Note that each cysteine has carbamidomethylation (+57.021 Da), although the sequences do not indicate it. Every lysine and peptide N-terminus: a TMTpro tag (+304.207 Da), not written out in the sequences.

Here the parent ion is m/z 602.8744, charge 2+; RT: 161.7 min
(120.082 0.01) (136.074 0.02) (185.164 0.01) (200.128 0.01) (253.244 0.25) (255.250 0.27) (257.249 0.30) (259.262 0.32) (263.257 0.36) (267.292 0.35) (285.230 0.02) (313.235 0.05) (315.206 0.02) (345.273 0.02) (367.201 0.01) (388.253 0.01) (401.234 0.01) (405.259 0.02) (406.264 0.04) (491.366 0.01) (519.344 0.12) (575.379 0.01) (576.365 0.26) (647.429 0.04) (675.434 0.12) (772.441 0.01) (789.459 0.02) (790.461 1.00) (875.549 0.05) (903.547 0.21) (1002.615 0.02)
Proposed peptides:
- TLGVDLVAL - firm
Mods: only the fixed ones
Formula: C49[13C]7H98N10[15N]2O16
Theoretical neutral mass: 1203.7399 Da
Error: -4.7 ppm
Termini: one end was not made by the enzyme
Order not fixed by the main ion series: A8-L9
Fragment matches: 406.264 b1 | 519.344 b2 | 576.365 b3 | 675.434 b4 | 772.441 b5-H2O | 790.461 b5 | 875.549 a6 | 903.547 b6 | 1002.615 b7

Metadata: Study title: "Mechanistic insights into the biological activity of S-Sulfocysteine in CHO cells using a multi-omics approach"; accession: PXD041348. Source species: Cricetulus griseus. Conditions of this sample: run type: fraction series; strain: CHO-K1 GS; material: cells; extract: tryptic peptides, high pH reversed-phase fraction; fraction: fraction 3. The sample was digested using trypsin. Data acquired on timsTOF Pro.